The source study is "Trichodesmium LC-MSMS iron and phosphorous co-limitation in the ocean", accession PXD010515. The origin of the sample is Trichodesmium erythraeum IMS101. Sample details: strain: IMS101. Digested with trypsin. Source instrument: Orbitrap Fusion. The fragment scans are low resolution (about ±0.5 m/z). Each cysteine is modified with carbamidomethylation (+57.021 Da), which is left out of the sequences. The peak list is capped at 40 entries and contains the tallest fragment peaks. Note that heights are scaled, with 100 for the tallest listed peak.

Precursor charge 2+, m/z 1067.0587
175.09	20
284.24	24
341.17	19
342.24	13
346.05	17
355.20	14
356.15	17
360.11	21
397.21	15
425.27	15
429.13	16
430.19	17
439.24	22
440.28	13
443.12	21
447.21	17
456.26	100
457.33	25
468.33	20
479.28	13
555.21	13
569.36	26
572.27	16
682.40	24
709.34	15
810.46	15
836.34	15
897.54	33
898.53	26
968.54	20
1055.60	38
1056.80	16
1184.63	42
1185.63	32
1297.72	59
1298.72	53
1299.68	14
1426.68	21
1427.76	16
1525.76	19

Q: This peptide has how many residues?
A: 19 residues.

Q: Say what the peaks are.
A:
y1 +R: 175.09
y4 +PLA: 456.26
y5 +I: 569.36
y6 +I: 682.40
y7 +Q: 810.46
y8 +S: 897.54
y9 +A: 968.54
y10 +S: 1055.60
y11 +E: 1184.63
y12 +L: 1297.72
y14 +DI: 1525.76
b4: 479.28
b7 +EDI: 836.34
y3-H2O: 341.17
y4-NH3: 439.24
b3-H2O: 360.11
y4 13C: 457.33
y11 13C: 1185.63
y12 13C: 1298.72

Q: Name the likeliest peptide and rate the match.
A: EFTTEDILESASQIIPLAR (confidence 99%)

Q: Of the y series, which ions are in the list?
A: y1, y4, y5, y6, y7, y8, y9, y10, y11, y12 and y14.

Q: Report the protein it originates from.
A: Uncharacterized AAA domain-containing protein ycf46 (Tery_4713, Q10VP8), residues 450 to 468.

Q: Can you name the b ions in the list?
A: b4 and b7.

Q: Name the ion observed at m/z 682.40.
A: The ion y6 gives the peak at m/z 682.40; it corresponds to the last 6 residues (IIPLAR), charge 1+.